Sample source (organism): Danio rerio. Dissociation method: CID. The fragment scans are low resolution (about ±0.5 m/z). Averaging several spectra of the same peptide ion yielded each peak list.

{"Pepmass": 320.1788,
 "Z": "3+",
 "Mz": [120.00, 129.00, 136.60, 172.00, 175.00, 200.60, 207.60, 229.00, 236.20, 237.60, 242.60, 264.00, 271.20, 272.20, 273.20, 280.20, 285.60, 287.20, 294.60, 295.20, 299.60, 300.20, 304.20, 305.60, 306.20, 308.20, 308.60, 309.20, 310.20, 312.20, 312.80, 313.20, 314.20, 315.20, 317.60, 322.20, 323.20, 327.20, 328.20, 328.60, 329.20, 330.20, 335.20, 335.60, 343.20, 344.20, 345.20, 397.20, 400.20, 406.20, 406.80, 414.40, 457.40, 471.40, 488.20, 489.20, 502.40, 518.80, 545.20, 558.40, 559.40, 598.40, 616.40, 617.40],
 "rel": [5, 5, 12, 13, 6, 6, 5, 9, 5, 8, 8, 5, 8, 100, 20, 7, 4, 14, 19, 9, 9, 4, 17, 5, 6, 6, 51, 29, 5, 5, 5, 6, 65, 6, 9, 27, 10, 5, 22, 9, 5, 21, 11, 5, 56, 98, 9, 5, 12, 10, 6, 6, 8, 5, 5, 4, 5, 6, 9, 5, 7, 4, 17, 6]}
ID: FRPTGGAPR
Confidence in the match: confident, 99%
Also possible: n/a
Mods: none
Monoisotopic mass: 957.5144 Da
Bond coverage: 7 of 8
Residues the ladder does not order: P8-R9
Ions assigned: 272.20: y2 | 344.20: b7 2+ | 314.20: precursor-H2O 3+ | 343.20: y3 | 308.60: b6 2+ | 328.20: y7 2+ | 616.40: b6 | 304.20: b2 | 287.20: b2-NH3 | 136.60: y2 2+ | 400.20: y4 | 335.20: b7-H2O 2+ | 406.20: y8 2+ | 229.00: y5 2+ | 559.40: b5 | 200.60: y4 2+ | 617.40: b6 M+1 | 558.40: y6